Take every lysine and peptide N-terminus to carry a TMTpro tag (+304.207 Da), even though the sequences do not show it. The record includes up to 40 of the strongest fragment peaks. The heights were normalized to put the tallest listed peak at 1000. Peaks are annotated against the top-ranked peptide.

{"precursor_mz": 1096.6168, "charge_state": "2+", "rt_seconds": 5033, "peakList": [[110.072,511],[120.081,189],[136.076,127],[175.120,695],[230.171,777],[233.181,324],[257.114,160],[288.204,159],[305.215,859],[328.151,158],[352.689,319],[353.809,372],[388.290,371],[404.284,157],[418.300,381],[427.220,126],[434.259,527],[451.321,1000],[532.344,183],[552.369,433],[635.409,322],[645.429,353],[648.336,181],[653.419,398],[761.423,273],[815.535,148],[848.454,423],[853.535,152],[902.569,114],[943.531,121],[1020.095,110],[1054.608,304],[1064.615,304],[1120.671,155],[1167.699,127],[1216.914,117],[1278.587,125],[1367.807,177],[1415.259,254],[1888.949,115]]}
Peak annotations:
451.321 y1 +K
552.369 y2 +T
653.419 y3 +T
853.535 y5 +SI
1054.608 y7 +NS
1167.699 y8 +I
1367.807 y10 +SI
434.259 b1 +E
635.409 y3-H2O
648.336 b3-CH4SO
761.423 b4-CH4SO
848.454 b5-CH4SO
1064.615 parent-CH4SO 2+
305.215 whole tag
Candidate: EMM[+15.9949]LSIINSSITTK
Est. probability: 70%
Lower-ranked matches: EM[+15.9949]MLSIINSSITTK, 30%
Precursor neutral mass: 2191.219 Da

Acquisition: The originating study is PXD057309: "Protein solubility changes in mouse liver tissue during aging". Material from Mus musculus was analysed. Sample details: run type: fraction series; material: liver; fraction: 22. Proteins were cut into peptides with trypsin. Data were collected with HCD fragmentation on Orbitrap Exploris 480.